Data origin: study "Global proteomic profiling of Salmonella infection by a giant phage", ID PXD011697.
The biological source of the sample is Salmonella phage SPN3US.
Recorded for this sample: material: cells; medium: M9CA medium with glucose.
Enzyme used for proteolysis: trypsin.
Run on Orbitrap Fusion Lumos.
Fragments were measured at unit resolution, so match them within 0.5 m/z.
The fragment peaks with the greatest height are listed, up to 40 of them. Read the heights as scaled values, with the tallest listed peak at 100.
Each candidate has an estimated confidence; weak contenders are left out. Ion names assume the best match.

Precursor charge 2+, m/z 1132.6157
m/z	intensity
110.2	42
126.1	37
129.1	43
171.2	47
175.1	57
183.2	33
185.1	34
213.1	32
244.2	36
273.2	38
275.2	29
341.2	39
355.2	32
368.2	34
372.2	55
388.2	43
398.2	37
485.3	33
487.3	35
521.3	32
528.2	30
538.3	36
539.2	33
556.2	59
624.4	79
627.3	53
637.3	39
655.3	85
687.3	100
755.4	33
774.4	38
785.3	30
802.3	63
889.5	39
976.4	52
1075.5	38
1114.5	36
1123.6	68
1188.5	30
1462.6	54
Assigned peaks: 110.2 is immonium H, 129.1 is y1-H2O, 171.2 is b1, 275.2 is y3, 388.2 is y4, 398.2 is b3, 485.3 is b4, 487.3 is y5, 538.3 is b5-H2O, 556.2 is b5, 624.4 is y6, 637.3 is b6-H2O, 655.3 is b6, 755.4 is y7, 785.3 is b7-NH3, 802.3 is b7, 889.5 is b17^2, 1123.6 is p-H2O^2, 1462.6 is y15
Top hit: (+42.01)-KLNSAVFPSAQGGPLMHVIAGK (prob. 0.80); none of these (prob. 0.20)
Neutral mass: 2263.217 Da